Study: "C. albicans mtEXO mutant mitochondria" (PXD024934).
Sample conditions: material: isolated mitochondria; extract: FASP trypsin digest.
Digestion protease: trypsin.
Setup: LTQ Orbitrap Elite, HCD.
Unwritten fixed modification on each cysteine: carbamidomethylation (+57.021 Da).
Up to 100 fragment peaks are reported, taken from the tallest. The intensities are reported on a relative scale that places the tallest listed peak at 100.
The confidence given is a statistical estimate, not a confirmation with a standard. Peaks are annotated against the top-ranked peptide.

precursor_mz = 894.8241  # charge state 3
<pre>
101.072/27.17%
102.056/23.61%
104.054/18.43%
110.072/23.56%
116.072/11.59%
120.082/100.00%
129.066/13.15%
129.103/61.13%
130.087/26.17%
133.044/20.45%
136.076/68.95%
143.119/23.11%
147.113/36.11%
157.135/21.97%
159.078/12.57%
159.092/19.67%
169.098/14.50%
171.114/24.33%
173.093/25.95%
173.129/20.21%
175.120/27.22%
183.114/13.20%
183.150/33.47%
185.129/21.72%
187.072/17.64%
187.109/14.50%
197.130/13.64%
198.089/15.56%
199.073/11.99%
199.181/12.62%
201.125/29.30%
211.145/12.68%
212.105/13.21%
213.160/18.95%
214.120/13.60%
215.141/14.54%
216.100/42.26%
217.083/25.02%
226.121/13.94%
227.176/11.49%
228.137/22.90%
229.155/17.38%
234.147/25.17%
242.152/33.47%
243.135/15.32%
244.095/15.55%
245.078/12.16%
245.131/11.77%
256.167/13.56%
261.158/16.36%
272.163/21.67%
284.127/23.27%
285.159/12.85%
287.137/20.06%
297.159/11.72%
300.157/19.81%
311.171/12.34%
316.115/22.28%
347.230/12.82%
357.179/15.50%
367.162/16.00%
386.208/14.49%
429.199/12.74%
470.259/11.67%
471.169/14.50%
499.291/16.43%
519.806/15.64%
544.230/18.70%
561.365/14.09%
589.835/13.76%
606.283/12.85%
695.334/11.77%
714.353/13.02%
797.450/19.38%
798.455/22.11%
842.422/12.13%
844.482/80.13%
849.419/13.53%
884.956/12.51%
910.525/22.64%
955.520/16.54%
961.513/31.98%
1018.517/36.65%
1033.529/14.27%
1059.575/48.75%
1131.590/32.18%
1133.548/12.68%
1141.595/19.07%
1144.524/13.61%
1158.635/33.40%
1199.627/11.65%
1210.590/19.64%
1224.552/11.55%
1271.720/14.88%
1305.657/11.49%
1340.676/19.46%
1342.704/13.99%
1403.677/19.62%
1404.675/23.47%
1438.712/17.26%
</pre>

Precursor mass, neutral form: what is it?
Mass (neutral) 2681.450 Da, computed as (m/z − 1.00728) × 3.

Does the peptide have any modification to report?
None to report.

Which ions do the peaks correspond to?
Q immonium at 101.072 | y(1)-H2O at 129.103 | y(1)-NH3 at 130.087 | C(cam) immonium at 133.044 | y(1) at 147.113 | b(2) at 173.093 | int. AAA at 214.120 | y(2) at 234.147 | int. LGA at 242.152 | int. AAI at 256.167 | b(3) at 272.163 | int. PAD at 284.127 | int. AVN at 285.159 | int. QPA at 297.159 | y(3) at 347.230 | b(4) at 386.208 | b(5) at 499.291 | y(5) at 561.365 | b(9) at 797.450 | y(8) at 844.482 | b(10) at 910.525 | y(9)-NH3 at 955.520 | y(10) at 1059.575 | y(11)-NH3 at 1141.595 | y(11) at 1158.635 | y(12) at 1271.720 | b(15) at 1340.676

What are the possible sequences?
1. TAVNLGAGIIAGCAAAIVSQPADTLLSK (0.99)

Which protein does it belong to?
Mitochondrial thiamine pyrophosphate carrier 1 (MIR1, Q5AP79), residues 215 to 242.

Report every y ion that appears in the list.
y1, y2, y3, y5, y8, y10, y11 and y12.

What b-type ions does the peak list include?
b2, b3, b4, b5, b9, b10 and b15.

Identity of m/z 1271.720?
The signal at m/z 1271.720 corresponds to y(12), namely the last 12 residues (IVSQPADTLLSK), charge 1+.